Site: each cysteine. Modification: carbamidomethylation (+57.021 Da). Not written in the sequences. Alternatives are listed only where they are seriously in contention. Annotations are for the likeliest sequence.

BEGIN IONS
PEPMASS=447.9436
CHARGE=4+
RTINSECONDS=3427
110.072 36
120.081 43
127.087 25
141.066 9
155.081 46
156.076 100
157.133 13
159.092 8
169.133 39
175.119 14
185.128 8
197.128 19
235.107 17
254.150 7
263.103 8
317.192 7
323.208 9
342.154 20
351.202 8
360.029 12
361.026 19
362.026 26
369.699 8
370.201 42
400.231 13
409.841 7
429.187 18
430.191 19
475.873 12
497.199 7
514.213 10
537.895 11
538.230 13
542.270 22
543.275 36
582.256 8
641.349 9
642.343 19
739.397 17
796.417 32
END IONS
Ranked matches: not identified
Precursor neutral mass: 1787.745 Da

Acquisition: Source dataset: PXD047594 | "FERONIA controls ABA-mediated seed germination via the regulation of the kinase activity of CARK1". Material from Arabidopsis thaliana was analysed. The proteins underwent trypsin digestion. Acquisition details: instrument Q Exactive HF, fragmentation HCD.